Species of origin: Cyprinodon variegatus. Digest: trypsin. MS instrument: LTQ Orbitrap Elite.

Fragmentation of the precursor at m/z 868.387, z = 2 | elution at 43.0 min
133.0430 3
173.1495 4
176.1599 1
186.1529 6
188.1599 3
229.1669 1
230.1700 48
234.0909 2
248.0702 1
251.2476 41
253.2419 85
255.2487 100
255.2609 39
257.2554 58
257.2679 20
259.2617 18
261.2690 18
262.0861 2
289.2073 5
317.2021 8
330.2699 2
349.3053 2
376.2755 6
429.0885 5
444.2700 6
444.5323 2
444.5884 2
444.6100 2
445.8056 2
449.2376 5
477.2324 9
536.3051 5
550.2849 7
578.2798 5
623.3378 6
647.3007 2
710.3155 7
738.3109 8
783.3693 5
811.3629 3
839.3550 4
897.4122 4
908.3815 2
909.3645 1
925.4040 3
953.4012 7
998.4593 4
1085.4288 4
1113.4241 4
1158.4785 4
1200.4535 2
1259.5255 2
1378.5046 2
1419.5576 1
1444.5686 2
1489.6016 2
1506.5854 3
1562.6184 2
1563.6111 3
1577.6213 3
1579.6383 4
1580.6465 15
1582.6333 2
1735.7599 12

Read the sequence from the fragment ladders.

The 2+ precursor at m/z 868.387 corresponds to a neutral mass of 1734.759 Da.

y ions in order from the C-terminus, measured from water plus a proton (19.018):
y1 376.2755: +357.2577 = K(+229.16)
y2 536.3051: +160.0296 = C(+57.02)
y3 623.3378: +87.0327 = S
y4 783.3693: +160.0315 = C(+57.02)
y5 897.4122: +114.0429 = N
y6 998.4593: +101.0471 = T
y7 1158.4785: +160.0192 = C(+57.02)
y8 1259.5255: +101.0470 = T
y9 1419.5576: +160.0321 = C(+57.02)
Gap between the last y ion and the whole peptide (MH+): 316.21 = S with the terminal +229.16

With a proton (1.007) as the starting point, the b ladder from the N-terminus reads:
b1 317.2021: +316.1948 = S with the terminal +229.16
b2 477.2324: +160.0303 = C(+57.02)
b3 578.2798: +101.0474 = T
b4 738.3109: +160.0311 = C(+57.02)
b5 839.3550: +101.0441 = T
b6 953.4012: +114.0462 = N
b7 1113.4241: +160.0229 = C(+57.02)
b8 1200.4535: +87.0294 = S
From: last b ion; to: whole peptide (MH+ - H2O); difference: 517.30 = maybe C(+57.02) + K(+229.16); order not shown

So the match is (+229.16)-SC(+57.02)TC(+57.02)TNC(+57.02)SC(+57.02)K(+229.16), and its mass works out to 1734.756 Da.

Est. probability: 99%
Peak labels: 230.1700 [tag ion] | 1735.7599 [parent] | 477.2324 [b2] | 738.3109 [b4] | 317.2021 [b1] | 710.3155 [a4] | 953.4012 [b6] | 550.2849 [a3] | 376.2755 [y1] | 623.3378 [y3] | 783.3693 [y4] | 289.2073 [a1] | 536.3051 [y2] | 449.2376 [a2] | 578.2798 [b3] | 839.3550 [b5] | 1158.4785 [y7] | 897.4122 [y5] | 1113.4241 [b7] | 998.4593 [y6] | 811.3629 [a5] | 925.4040 [a6] | 133.0430 [immonium C(cam)] | 1259.5255 [y8] | 1200.4535 [b8] | 1419.5576 [y9]